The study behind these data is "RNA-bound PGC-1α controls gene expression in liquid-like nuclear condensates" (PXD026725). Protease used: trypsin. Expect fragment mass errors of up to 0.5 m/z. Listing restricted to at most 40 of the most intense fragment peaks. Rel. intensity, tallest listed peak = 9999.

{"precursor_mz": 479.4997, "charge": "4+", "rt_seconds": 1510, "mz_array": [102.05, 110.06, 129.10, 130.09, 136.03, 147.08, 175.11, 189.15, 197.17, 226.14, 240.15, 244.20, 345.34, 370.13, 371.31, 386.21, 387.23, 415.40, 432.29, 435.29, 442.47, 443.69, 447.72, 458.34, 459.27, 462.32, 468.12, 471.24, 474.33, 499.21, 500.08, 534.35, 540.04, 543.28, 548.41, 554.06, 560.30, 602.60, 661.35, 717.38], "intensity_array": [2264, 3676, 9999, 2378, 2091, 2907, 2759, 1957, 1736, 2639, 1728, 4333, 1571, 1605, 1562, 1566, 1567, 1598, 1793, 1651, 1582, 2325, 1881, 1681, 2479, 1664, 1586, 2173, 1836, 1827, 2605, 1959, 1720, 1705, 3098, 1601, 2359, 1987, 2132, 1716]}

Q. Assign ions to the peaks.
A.
m/z 129.10: y1-18
m/z 147.08: y1
m/z 226.14: y2-18
m/z 240.15: b2-18
m/z 244.20: y2
m/z 345.34: y3
m/z 386.21: b3
m/z 432.29: y4
m/z 459.27: y8^2+
m/z 499.21: b4
m/z 500.08: b8^2+
m/z 543.28: y5-17
m/z 560.30: y5

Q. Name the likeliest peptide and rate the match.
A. KEQLKEELNENQSTPK
P(correct): 99%
Also possible: nothing close

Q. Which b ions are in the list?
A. b3, b4 and b8.

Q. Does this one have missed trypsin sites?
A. Total missed: 2 (after K1 and K5).

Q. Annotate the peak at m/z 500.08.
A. m/z: 500.08 | Ion: b8^2+ | Description: the first 8 residues (KEQLKEEL), charge 2+

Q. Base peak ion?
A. Peak at m/z 129.10, assigned y1-18: the last residue (K), charge 1+ after loss of water.